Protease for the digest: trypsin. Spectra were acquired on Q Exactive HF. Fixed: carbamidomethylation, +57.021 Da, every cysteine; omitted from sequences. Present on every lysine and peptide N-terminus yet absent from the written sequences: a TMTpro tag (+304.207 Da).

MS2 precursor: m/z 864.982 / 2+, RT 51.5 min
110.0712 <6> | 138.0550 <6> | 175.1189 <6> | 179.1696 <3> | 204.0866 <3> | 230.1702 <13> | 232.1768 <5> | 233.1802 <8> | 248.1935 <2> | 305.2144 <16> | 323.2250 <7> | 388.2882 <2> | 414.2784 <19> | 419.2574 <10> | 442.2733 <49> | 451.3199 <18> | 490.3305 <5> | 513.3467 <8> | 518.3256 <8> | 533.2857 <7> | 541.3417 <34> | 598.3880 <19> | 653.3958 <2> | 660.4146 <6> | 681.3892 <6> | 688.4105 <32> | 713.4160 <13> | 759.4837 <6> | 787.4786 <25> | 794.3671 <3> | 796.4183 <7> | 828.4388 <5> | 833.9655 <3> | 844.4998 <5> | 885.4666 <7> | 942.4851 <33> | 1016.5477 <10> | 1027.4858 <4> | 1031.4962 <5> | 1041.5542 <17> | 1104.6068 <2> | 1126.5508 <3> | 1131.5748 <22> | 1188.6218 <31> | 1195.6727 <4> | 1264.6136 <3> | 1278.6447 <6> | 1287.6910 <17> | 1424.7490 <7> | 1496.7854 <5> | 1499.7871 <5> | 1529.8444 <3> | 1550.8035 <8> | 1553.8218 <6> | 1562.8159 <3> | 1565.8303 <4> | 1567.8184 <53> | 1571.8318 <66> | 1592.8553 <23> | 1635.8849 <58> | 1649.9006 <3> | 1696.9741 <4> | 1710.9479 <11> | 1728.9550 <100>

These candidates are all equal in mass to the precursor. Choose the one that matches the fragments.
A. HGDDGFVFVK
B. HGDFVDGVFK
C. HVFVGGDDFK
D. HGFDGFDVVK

C, which is HVFVGGDDFK. The b and y ions that match come to 4 for A, 6 for B, 17 for C and 4 for D.

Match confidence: 99%
Peak labels: 110.0712 -> Imm-H, 305.2144 -> intact tag, 414.2784 -> a1, 442.2733 -> b1, 451.3199 -> y1, 513.3467 -> a2, 541.3417 -> b2, 598.3880 -> y2, 660.4146 -> a3, 688.4105 -> b3, 713.4160 -> y3, 759.4837 -> a4, 787.4786 -> b4, 828.4388 -> y4, 844.4998 -> b5, 885.4666 -> y5, 942.4851 -> y6, 1016.5477 -> b7, 1041.5542 -> y7, 1131.5748 -> b8, 1188.6218 -> y8, 1278.6447 -> b9, 1287.6910 -> y9, 1728.9550 -> precursor